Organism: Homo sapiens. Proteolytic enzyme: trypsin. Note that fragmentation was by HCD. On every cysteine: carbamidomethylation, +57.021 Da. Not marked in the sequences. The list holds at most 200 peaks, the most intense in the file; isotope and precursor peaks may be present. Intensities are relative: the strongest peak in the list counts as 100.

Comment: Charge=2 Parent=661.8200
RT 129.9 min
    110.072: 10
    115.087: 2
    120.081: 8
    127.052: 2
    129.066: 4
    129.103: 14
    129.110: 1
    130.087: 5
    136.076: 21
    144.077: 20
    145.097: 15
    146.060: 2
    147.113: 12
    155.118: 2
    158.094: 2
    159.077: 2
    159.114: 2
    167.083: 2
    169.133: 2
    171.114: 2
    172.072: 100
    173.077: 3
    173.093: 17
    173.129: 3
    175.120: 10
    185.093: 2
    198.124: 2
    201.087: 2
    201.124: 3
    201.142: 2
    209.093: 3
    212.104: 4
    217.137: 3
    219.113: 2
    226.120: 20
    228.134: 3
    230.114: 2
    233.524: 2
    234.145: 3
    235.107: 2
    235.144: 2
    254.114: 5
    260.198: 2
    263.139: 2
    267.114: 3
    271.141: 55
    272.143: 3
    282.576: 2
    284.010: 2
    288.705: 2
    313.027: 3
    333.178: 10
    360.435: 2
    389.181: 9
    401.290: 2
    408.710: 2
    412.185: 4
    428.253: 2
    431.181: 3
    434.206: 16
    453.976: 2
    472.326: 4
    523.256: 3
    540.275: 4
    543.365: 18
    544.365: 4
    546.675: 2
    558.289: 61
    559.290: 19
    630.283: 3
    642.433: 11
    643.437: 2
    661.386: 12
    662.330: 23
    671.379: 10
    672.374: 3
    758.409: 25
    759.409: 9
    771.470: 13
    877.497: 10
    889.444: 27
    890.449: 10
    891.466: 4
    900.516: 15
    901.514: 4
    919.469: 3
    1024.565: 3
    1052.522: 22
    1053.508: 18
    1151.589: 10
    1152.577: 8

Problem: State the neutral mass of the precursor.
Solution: First m/z − 1.00728, then × 2: 1321.625 Da.

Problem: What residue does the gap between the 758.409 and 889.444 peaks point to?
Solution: The residue mass of methionine (M) is 131.040, which matches the gap of 131.035.

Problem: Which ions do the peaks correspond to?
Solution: 172.072 -> b1; 558.289 -> y5; 271.141 -> b2; 889.444 -> y8; 758.409 -> y7; 1052.522 -> y9; 136.076 -> imm(Y); 144.077 -> a1; 226.120 -> int PQ; 559.290 -> y5 iso1; 434.206 -> b3; 129.103 -> y1-H2O; 147.113 -> y1; 333.178 -> y3; 890.449 -> y8 iso1; 1151.589 -> y10; 671.379 -> y6; 759.409 -> y7 iso1; 254.114 -> b2-NH3; 130.087 -> y1-NH3; 412.185 -> int PQGE; 540.275 -> y5-H2O; 173.077 -> b1 iso1; 272.143 -> b2 iso1; 201.124 -> int SL; 173.129 -> int SL-CO; 263.139 -> int VY; 198.124 -> int PQ-CO; 235.144 -> int VY-CO

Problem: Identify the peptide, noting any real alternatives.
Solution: [Carbamyl]-QVYMSLPQGEK [probable]